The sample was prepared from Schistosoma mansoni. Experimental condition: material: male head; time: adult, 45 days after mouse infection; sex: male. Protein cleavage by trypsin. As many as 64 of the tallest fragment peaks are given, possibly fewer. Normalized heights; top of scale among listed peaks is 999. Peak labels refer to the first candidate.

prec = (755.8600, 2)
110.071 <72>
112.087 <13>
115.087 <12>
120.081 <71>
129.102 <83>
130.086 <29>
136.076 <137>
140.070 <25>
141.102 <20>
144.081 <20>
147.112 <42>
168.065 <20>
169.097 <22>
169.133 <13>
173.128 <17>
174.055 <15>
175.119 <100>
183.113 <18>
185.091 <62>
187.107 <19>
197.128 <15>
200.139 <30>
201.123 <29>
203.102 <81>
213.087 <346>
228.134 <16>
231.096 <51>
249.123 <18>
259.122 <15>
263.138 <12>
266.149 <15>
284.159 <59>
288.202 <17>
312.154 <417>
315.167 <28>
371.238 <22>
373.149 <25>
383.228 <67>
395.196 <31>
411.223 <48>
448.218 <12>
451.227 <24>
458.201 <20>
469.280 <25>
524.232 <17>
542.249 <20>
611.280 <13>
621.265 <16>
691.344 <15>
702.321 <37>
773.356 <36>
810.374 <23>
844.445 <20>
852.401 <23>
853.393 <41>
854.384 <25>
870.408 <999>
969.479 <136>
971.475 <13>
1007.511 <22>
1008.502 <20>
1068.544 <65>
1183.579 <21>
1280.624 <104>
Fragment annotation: 870.408 y8 | 312.154 PDV internal | 213.087 b2-18 | 136.076 immonium Y | 969.479 y9 | 1280.624 y12 | 175.119 y1 | 203.102 a2 | 1068.544 y10 | 231.096 b2 | 411.223 PDVV internal | 702.321 y6 | 773.356 y7 | 852.401 y8-18 | 169.097 PA internal | 1183.579 y11 | 141.102 PA-28 internal | 542.249 b5 | 524.232 b5-18 | 197.128 VP internal | 169.133 VP-28 internal | 112.087 immonium R-17
Peptide: TEPDVVPAGSYYGR
Conf.: very strong
Other possibilities: -
Molecular formula: C67H99N17O23
Theoretical neutral mass: 1509.7100 Da
Share of listed intensity explained: 70%
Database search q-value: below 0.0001
Species: Schistosoma mansoni
Neutral mass: 1509.705 Da
Order not shown by the fragments: T1-E2, G9-G13